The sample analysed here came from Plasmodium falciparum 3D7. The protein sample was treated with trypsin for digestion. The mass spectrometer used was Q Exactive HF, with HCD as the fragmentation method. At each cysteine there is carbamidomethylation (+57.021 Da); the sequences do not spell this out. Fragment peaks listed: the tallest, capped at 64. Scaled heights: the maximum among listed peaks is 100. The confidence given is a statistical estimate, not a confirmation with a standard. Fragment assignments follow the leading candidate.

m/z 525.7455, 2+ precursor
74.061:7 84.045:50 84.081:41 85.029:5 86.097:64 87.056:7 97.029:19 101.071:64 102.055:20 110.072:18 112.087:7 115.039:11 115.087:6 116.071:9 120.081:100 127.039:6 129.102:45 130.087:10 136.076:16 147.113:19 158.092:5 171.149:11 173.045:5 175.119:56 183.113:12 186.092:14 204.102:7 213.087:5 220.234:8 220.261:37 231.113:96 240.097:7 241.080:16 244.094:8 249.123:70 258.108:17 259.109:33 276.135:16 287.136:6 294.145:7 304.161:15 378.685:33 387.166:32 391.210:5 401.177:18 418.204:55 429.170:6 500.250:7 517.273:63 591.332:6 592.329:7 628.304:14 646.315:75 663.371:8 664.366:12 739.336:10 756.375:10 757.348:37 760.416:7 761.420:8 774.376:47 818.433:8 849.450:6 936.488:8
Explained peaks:
Imm-E-H2O	84.045
Imm-N	87.056
Imm-Q	101.071
a1	102.055
Imm-R-NH3	112.087
Imm-F	120.081
y1-NH3	158.092
y1	175.119
QE-H2O internal	240.097
NE internal	244.094
a2	249.123
QE internal	258.108
b2-H2O	259.109
FQ internal	276.135
y2-NH3	287.136
y2	304.161
y6-H2O++	378.685
b3-H2O	387.166
y3-NH3	401.177
y3	418.204
y4-NH3	500.250
y4	517.273
y5-H2O	628.304
y5	646.315
y6-NH3	757.348
y6	774.376
Best candidate: EFQEVNER (99%)
Mods: none; Elemental formula: C44H67N13O17; Calculated mass: 1049.4778 Da; Precursor mass error: -1.3 ppm; Share of listed intensity explained: 59%; Cleavages seen: 6 of 7; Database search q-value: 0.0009; Species: Plasmodium falciparum; Residues the ladder does not order: E1-F2